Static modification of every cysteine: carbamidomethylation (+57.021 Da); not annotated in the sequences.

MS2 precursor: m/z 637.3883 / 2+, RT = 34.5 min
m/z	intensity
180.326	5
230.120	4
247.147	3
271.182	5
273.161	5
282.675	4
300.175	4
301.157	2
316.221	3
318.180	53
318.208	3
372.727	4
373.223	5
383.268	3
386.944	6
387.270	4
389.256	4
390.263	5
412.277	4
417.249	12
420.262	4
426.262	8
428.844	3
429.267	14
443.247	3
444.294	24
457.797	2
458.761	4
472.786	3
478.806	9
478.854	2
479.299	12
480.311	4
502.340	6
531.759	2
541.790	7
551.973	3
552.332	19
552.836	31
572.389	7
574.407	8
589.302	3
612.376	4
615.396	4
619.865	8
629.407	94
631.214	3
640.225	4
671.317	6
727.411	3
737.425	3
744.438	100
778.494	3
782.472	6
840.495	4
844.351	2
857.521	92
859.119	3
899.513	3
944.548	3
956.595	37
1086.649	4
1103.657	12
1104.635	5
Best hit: GLFVIDGKGVLR
P(correct): 0.99
Modifications: none
Share of listed intensity explained: 72%
Bonds covered: 8 of 11
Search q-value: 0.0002
Measured neutral mass: 1272.762 Da
Order not fixed by the main ion series: G1-L2, V10-R12
Interpreted peaks:
247.147 → internal-FV
271.182 → y2-NH3
300.175 → b3-H2O
318.180 → b3
372.727 → y7(2+)
387.270 → y3
389.256 → a4
417.249 → b4
420.262 → y8-H2O(2+)
429.267 → y8(2+)
444.294 → y4
478.806 → y9(2+)
552.332 → y10(2+)
572.389 → y5
612.376 → y6-NH3
629.407 → y6
727.411 → y7-NH3
744.438 → y7
840.495 → y8-NH3
857.521 → y8
956.595 → y9
1086.649 → y10-NH3
1103.657 → y10

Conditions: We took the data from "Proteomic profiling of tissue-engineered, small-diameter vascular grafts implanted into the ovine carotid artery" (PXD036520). The sample comes from Ovis aries. Protease: trypsin. Instrument of acquisition: timsTOF Pro.